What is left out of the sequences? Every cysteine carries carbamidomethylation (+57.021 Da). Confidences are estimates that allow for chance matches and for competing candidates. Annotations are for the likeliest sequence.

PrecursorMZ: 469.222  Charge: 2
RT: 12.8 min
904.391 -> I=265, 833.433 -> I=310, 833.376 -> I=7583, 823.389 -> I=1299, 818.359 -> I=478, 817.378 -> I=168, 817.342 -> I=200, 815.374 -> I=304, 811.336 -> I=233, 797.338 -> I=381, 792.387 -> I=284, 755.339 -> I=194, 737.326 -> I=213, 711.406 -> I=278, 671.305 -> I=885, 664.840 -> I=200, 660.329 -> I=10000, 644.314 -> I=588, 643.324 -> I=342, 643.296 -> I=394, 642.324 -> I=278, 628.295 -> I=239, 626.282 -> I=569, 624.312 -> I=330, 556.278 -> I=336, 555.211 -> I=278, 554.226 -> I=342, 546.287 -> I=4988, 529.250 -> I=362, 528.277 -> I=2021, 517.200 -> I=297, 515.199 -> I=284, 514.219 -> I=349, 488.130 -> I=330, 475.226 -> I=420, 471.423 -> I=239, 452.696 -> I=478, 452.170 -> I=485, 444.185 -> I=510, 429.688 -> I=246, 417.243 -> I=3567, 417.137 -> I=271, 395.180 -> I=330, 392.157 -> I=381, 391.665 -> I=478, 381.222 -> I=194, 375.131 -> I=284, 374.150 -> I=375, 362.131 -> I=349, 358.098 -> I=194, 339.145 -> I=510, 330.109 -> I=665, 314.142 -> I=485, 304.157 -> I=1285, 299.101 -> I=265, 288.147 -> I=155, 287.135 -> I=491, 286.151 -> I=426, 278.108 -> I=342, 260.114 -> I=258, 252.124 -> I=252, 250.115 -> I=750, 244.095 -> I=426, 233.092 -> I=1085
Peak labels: 304.157 = y2; 417.243 = y3; 546.287 = y4; 660.329 = y5; 823.389 = y6; 278.108 = b2; 392.157 = b3; 286.151 = y2-H2O; 287.135 = y2-NH3; 528.277 = y4-H2O; 529.250 = y4-NH3; 642.324 = y5-H2O; 643.296 = y5-NH3; 374.150 = b3-H2O; 375.131 = b3-NH3; 250.115 = a2
Best hit: NYNEIER
Certainty: almost certain, 99%
Molecular formula: C39H60N12O15
Monoisotopic mass: 936.4301 Da
Matched intensity: 53%
Bonds covered: 5 of 6
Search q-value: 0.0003
From protein: Outer membrane protein, cobalt-zinc-cadmium efflux system (SAMN05444388_11472, A0A1M5UNJ6)
Protein positions: 124-130
Species: Flavobacterium johnsoniae
Observed mass: 936.429 Da
Order not fixed by the main ion series: E6-R7

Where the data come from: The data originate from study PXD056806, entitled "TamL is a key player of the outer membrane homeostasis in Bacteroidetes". The sample was sourced from Flavobacterium johnsoniae. The sample: medium: CYE medium. Protein digestion was performed with trypsin. Acquired on timsTOF Pro.